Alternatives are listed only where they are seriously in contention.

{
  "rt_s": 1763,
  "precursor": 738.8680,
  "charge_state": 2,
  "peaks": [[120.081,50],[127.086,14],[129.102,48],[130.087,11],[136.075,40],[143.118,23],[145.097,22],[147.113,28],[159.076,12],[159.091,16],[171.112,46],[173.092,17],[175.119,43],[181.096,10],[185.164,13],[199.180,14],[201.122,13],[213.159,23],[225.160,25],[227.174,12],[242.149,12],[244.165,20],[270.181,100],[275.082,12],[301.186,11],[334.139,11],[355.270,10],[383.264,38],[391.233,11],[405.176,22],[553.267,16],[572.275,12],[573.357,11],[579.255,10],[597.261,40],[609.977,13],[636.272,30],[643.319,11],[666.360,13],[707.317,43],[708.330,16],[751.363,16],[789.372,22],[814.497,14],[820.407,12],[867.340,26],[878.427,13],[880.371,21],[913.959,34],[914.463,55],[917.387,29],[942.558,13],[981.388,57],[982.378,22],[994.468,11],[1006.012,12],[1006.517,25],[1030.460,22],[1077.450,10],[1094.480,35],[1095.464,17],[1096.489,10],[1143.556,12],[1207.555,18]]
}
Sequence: GLVLLNC(+57.02)AGGM(+15.99)NNK, secure
Chemical formula: C60H105N19O20S2; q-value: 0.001
Peak assignments:
129.102: y1-H2O
130.087: y1-NH3
143.118: a2
147.113: y1
171.112: b2
270.181: b3
355.270: a4
383.264: b4
572.275: y6-CH4SO
579.255: y5
636.272: y6
643.319: y7-CH4SO
707.317: y7
867.340: y8
917.387: y9-CH4SO
981.388: y9
1077.450: y10-NH3
1094.480: y10
1143.556: y11-CH4SO
1207.555: y11

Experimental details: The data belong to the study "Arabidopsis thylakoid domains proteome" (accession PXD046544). This one is from Arabidopsis thaliana. Sample conditions: strain: Col-0; genotype: wild type; material: thylakoid grana fraction. Peptides were produced with trypsin as the protease. Data were collected with HCD fragmentation on Q Exactive.